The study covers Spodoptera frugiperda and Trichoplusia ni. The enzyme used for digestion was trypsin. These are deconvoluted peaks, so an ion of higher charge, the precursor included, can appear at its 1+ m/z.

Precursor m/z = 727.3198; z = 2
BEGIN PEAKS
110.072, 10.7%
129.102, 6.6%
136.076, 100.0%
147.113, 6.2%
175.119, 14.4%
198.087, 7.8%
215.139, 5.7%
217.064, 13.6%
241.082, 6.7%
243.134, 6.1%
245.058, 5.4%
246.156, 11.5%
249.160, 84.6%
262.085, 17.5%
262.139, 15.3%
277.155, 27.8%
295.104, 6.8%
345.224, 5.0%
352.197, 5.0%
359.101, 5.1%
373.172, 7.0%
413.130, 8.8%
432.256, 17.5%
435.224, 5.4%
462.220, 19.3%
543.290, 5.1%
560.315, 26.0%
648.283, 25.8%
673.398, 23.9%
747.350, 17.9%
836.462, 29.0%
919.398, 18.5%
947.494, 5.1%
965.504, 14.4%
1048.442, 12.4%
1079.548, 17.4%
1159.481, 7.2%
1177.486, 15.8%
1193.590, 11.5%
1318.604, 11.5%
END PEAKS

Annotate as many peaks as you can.
147.113 (y1 +K), 262.139 (y2 +D), 462.220 (y4 +AE), 648.283 (y6 +GE), 747.350 (y7 +V), 919.398 (y9 +GD), 1048.442 (y10 +E), 1177.486 (y11 +E), 277.155 (b2 +YL), 129.102 (y1-H2O), 373.172 (y3-H2O), 1159.481 (y11-H2O), 249.160 (a2), 215.139 (internal LE-CO), 243.134 (internal LE), 136.076 (immonium Y)

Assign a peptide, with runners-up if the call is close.
YLEEGDVGEAEDK [0.99]

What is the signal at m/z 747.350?
m/z 747.350: y7, the last 7 residues (VGEAEDK), charge 1+.

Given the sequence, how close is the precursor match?
Calculated m/z: 727.3201; error: -0.4 ppm.